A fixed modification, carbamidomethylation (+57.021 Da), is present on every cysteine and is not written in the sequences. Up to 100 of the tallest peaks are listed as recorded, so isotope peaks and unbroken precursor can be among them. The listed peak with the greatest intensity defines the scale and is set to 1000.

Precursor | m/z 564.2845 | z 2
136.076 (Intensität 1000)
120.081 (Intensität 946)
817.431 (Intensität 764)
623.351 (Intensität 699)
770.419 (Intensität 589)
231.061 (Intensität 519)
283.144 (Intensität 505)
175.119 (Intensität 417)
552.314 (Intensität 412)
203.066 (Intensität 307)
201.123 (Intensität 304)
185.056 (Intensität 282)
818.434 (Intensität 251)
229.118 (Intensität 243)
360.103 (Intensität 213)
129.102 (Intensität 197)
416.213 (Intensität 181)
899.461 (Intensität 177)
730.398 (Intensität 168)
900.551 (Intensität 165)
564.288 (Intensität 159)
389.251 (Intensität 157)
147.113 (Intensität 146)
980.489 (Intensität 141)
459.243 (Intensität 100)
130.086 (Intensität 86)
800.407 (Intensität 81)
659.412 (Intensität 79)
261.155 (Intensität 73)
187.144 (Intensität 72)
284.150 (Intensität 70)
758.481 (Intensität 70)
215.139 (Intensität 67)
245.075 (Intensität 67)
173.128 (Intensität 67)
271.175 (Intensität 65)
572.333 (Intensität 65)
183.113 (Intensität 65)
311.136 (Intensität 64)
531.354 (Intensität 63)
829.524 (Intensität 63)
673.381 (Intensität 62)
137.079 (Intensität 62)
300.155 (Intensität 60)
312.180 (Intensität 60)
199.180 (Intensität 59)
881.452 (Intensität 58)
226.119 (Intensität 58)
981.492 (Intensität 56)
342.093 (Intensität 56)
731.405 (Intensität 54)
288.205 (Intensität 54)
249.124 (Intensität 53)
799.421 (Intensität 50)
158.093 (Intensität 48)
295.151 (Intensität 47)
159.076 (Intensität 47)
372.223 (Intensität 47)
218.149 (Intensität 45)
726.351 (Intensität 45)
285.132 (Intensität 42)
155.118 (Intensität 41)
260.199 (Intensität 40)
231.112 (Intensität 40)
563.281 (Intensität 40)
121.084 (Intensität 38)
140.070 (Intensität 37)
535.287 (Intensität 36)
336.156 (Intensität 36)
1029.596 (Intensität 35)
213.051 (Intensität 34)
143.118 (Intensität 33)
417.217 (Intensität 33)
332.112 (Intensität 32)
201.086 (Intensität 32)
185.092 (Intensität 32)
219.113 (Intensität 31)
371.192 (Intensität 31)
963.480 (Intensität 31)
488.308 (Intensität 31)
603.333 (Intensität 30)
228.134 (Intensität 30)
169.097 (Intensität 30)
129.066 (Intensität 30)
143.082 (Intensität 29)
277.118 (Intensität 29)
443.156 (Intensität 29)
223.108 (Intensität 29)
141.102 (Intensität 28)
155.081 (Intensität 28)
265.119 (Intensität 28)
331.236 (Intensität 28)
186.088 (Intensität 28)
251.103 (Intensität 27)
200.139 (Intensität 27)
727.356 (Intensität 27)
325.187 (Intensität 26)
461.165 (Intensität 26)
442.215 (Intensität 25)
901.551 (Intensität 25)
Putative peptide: FYSGTIFHR
Posterior probability: 99%
Elemental formula: C54H74N14O13
Calculated mass: 1126.5560 Da
Precursor mass error: -1.4 ppm
Matched intensity: 42%
Organism: Cupriavidus metallidurans
Observed mass: 1126.554 Da
Cleavage: one end was not made by the enzyme
Peak labels: y1 = 175.119, y2 = 312.180, y3 = 459.243, y4 = 572.333, y5 = 673.381, y6 = 730.398, y7 = 817.431, y8 = 980.489, b2 = 311.136, y1-17 = 158.093, y2-17 = 295.151, y3-17 = 442.215, y7-18 = 799.421, y7-17 = 800.407, y8-17 = 963.480, a2 = 283.144, p^2 = 564.288, imm F = 120.081, imm Y = 136.076, imm F isotope = 121.084, imm Y isotope = 137.079, a2 isotope = 284.150, y6 isotope = 731.405, y7 isotope = 818.434, y8 isotope = 981.492

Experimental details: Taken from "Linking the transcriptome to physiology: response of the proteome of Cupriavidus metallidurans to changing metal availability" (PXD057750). Species of origin: Cupriavidus metallidurans CH34. Sample conditions: medium: Tris-buffered mineral salt medium with sodium gluconate. Protease used: trypsin. Mass spectrometer: Orbitrap Exploris 480. Fragmentation method: HCD.